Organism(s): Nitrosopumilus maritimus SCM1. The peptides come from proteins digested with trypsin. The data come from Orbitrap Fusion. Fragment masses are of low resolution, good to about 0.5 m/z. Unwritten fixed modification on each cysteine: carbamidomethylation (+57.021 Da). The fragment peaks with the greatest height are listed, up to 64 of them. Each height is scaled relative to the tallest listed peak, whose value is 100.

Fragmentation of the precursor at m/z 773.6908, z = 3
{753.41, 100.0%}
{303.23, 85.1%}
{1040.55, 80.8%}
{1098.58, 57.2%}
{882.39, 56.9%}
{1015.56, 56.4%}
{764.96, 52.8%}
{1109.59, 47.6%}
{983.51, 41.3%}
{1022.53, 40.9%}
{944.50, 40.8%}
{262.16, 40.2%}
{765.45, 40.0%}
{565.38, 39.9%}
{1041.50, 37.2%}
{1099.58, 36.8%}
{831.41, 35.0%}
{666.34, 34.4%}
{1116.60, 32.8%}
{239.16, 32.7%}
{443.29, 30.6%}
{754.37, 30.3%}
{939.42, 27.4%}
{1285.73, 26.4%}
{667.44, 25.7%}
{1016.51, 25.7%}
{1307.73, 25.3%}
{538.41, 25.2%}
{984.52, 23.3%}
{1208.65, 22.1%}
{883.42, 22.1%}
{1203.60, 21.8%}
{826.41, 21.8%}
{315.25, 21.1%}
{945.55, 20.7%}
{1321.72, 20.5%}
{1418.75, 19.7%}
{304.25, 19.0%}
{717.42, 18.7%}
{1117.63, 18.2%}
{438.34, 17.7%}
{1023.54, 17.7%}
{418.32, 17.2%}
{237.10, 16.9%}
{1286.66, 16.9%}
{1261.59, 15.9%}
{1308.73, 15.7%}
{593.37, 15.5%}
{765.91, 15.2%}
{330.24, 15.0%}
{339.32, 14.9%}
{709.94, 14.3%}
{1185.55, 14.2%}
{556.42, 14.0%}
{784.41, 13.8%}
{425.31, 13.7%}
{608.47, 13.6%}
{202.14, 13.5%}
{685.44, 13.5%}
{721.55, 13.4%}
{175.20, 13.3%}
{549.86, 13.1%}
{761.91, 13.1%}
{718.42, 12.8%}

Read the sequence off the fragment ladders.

Precursor neutral mass is 2318.051 Da (m/z 773.6908, charge state 3+).

In the y series, reading runs from the C-terminus and begins at water plus a proton (19.018):
y1 175.20: +156.18 = R
y2 303.23: +128.03 = K/Q
y3 418.32: +115.09 = D
y4 565.38: +147.06 = F
y5 666.34: +100.96 = T
y6 753.41: +87.07 = S
y7 882.39: +128.98 = E
y8 983.51: +101.12 = T
y9 1040.55: +57.04 = G
y10 1203.60: +163.05 = Y
Last y -> MH+ (whole peptide): 1115.46 = residues not identified by this step

b-ion ladder, read starting at the N-terminus, from a single proton (1.007):
b2 202.14: +201.13 = a gap that fits N + S (order open)
b3 315.25: +113.11 = L/I
b? 831.41: +516.16 = residues not identified by this step
b? 944.50: +113.09 = L/I
b? 1015.56: +71.06 = A
b? 1116.60: +101.04 = T

These singly charged ions give only part of the sequence: [201.13]L[516.16]LATYGTESTFD(K/Q)R. Each L may be isoleucine.

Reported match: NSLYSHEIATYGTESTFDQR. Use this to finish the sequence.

The gap of 201.13 is NS, calculated 201.075.
The gap of 516.16 is YSHE, calculated 516.197.
Calculated mass 2318.045 Da; observed 2318.051 Da.

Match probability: 99%
What each peak is: 175.20 [y1]; 303.23 [y2]; 418.32 [y3]; 565.38 [y4]; 666.34 [y5]; 753.41 [y6]; 882.39 [y7]; 983.51 [y8]; 1040.55 [y9]; 1203.60 [y10]; 202.14 [b2]; 315.25 [b3]; 831.41 [b7]; 944.50 [b8]; 1015.56 [b9]; 1116.60 [b10]; 1022.53 [y9-H2O]; 1185.55 [y10-H2O]; 593.37 [y10-H2O^2]; 685.44 [b6-NH3]; 1098.58 [b10-H2O]; 549.86 [b10-H2O^2]; 754.37 [y6 M+1]; 883.42 [y7 M+1]; 945.55 [b8 M+1]; 984.52 [y8 M+1]; 1016.51 [b9 M+1]; 1041.50 [y9 M+1]; 1099.58 [b10-H2O M+1]; 1117.63 [b10 M+1]